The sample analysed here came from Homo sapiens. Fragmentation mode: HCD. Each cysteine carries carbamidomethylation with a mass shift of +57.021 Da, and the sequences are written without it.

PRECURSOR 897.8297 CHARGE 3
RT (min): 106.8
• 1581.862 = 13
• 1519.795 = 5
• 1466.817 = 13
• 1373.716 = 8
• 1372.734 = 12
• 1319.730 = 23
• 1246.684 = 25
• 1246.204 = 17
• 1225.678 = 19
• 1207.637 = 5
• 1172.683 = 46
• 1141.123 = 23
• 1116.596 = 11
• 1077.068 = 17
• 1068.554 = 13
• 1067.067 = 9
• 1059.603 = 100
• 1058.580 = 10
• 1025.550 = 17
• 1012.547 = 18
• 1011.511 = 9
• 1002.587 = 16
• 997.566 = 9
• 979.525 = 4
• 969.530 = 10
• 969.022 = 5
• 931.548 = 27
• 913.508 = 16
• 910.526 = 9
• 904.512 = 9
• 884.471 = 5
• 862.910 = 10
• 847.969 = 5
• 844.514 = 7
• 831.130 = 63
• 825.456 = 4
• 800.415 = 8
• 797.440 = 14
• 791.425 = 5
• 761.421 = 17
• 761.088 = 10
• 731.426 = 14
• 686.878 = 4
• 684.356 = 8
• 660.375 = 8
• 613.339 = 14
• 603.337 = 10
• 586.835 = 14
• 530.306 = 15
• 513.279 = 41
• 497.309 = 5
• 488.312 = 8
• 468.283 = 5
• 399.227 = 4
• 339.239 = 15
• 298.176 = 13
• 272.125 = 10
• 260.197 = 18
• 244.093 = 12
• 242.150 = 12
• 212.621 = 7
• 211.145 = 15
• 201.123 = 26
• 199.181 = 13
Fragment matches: y2 = 260.197, y4 = 488.312, y5 = 603.337, y6 = 731.426, y7 = 844.514, y8 = 931.548, y9 = 1002.587, y10 = 1059.603, y10^2 = 530.306, y11 = 1172.683, y12^2 = 660.375, y13 = 1466.817, y14 = 1581.862, y14^2 = 791.425, y15^2 = 847.969, y16^2 = 904.512, y17^2 = 969.022, y18^2 = 1012.547, y19^2 = 1077.068, y20^2 = 1141.123, y22^2 = 1246.204, y22^3 = 831.130, b2 = 201.123, b3 = 298.176, b8 = 884.471, b9 = 997.566, b11 = 1225.678, b11^2 = 613.339, b12 = 1372.734, b12^2 = 686.878, b13 = 1519.795, y19-NH3^2 = 1068.554, b11-H2O = 1207.637, internal LP = 211.145, internal LGA = 242.150, internal PIK = 339.239, internal PIKE = 468.283, internal PIKESE = 684.356, y17^2 isotope = 969.530
Peptide call: SLPIKESEIIDFFLGASLKDEVLK (very high, 99%)
Molecular formula: C125H203N27O38
Calculated mass: 2690.4782 Da
Backbone bonds with an ion: 20 of 23
Source protein: Small ribosomal subunit protein uS5 (RPS2, P15880)
Precursor neutral mass: 2690.467 Da
Order not shown by the fragments: S1-L2, E21-V22, L23-K24